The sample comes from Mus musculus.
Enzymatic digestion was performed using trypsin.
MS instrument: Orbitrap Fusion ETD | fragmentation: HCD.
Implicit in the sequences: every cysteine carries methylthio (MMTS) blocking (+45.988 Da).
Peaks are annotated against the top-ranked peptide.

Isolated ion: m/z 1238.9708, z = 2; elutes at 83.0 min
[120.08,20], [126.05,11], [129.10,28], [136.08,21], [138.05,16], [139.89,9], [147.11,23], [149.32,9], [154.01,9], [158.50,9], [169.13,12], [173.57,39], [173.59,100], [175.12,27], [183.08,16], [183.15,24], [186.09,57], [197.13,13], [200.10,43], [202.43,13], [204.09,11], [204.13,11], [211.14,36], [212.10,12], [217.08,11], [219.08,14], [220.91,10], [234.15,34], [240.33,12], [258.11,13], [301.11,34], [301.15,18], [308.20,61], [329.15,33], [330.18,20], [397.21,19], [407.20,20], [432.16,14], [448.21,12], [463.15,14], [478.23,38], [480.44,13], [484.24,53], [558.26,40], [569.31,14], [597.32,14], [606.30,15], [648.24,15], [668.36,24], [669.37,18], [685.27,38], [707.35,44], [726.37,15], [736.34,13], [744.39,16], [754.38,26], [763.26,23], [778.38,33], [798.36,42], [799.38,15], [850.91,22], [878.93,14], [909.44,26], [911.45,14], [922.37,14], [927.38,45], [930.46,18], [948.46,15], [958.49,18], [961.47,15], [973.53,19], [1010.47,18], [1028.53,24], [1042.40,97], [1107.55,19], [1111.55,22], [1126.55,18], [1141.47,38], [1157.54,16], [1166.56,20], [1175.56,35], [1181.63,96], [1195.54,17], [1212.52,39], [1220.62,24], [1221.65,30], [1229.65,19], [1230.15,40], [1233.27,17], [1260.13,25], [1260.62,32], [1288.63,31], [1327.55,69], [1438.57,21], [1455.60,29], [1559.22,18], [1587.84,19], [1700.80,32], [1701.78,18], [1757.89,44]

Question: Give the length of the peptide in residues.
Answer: 22 residues long.

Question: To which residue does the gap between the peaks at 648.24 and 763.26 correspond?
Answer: The gap amounts to 115.02; the matching residue is aspartate (D) at residue mass 115.03.

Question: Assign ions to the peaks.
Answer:
m/z 129.10: y1-H2O
m/z 147.11: y1
m/z 186.09: b2
m/z 301.11: b3
m/z 301.15: int(ATQ)
m/z 407.20: y3
m/z 432.16: b4
m/z 463.15: int(DMSE)
m/z 478.23: y4
m/z 606.30: y5
m/z 648.24: b6
m/z 707.35: y6
m/z 763.26: b7
m/z 778.38: y7
m/z 927.38: y8
m/z 1042.40: y9
m/z 1141.47: y10
m/z 1212.52: y11
m/z 1327.55: y12
m/z 1438.57: y13-NH3
m/z 1455.60: y13

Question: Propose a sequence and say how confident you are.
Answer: NADMSEDMQQDAVDCATQAMEK (confident, 99%)

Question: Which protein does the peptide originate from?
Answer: Dynein light chain 2, cytoplasmic (Dynll2, Q9D0M5), residues 10 to 31.

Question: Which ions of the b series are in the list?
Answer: b2, b3, b4, b6 and b7.

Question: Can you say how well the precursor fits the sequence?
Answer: Compared with the calculated m/z (1238.9733), the error amounts to -2.0 ppm.

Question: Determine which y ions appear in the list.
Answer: y1, y3, y4, y5, y6, y7, y8, y9, y10, y11, y12 and y13.